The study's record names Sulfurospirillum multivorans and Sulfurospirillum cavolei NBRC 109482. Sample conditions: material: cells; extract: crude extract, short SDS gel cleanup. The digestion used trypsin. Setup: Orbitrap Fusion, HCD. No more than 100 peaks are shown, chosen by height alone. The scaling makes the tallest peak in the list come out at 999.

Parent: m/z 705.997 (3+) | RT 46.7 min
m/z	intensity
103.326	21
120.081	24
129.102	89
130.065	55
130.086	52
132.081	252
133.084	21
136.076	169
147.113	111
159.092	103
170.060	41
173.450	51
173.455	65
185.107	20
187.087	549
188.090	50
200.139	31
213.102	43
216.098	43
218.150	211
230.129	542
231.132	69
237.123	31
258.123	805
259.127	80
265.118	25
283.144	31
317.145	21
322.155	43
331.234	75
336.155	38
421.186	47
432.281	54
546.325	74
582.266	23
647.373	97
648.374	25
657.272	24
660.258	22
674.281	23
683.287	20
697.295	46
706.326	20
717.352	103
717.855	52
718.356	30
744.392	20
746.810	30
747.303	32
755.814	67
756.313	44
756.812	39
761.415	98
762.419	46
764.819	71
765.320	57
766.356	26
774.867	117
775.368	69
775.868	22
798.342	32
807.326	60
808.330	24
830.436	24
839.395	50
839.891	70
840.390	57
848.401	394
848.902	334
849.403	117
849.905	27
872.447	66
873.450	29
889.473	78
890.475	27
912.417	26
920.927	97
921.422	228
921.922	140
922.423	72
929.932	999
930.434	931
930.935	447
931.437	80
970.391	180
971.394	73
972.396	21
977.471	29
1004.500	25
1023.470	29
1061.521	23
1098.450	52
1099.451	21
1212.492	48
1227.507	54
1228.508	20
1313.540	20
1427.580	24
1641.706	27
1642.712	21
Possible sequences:
1. AWYFDRDTGDQNTNTLAK [0.99]
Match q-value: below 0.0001; Protein match: Outer membrane porin (SMUL_0926, A0AA86AMI0); Position in protein: 42-59; Species: Sulfurospirillum multivorans
Matched peaks: imm. F 120.081, y1-H2O 129.102, y1-NH3 130.086, imm. Y 136.076, y1 147.113, imm. W 159.092, y2-H2O 200.139, NT internal 216.098, y2 218.150, a2 230.129, a2 isotope 231.132, b2 258.123, b2 isotope 259.127, TNT internal 317.145, y3 331.234, b3 421.186, y4 432.281, y5 546.325, YFDR internal 582.266, y6 647.373, y6 isotope 648.374, b5 683.287, y13++ 717.352, y13++ isotope 717.855, y13++ 2nd isotope 718.356, y7-NH3 744.392, y7 761.415, y7 isotope 762.419, y14-NH3++ 766.356, y14++ 774.867, y14++ isotope 775.368, y14++ 2nd isotope 775.868, y15-NH3++ 839.891, y15-NH3++ isotope 840.390, y15++ 848.401, y15++ isotope 848.902, y15++ 2nd isotope 849.403, y15++ 3rd isotope 849.905, y8-NH3 872.447, y8-NH3 isotope 873.450, y8 889.473, y8 isotope 890.475, y16-H2O++ 920.927, y16-NH3++ 921.422, y16-NH3++ isotope 921.922, y16-NH3++ 2nd isotope 922.423, y16++ 929.932, y16++ isotope 930.434, y16++ 2nd isotope 930.935, y16++ 3rd isotope 931.437, y9 1004.500, y10 1061.521, b10 1227.507, b10 isotope 1228.508